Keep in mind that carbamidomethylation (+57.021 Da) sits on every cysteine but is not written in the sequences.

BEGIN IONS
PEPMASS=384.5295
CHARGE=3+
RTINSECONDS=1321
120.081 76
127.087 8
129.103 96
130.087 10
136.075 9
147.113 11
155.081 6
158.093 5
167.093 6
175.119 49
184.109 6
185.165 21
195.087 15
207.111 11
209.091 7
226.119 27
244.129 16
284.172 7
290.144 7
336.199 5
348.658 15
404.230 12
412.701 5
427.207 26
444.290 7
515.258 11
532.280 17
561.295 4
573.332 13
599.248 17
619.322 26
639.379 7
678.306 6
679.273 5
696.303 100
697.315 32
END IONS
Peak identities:
ion	m/z
y6	696.303
y1	175.119
y3	427.207
a2	185.165
y5	599.248
y6(2+)	348.658
y2	290.144
y6-NH3	679.273
y1-NH3	158.093
y7(2+)	412.701
Leading candidate: IVDKPGDHDR (99%)
Elemental formula: C48H78N16O17
Calculated mass: 1150.5731 Da
Error: -5.6 ppm
Cleavages seen: 6 of 9
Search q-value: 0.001
Neutral mass: 1150.567 Da

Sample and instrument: Taxonomy: Rattus norvegicus. Recorded for this sample: material: neonatal cardiomyocyte and sympathetic neuron co-culture cells; treatment: co-culture with sympathetic stellate neurons. Proteins were subjected to digestion with trypsin. Measured on Q Exactive.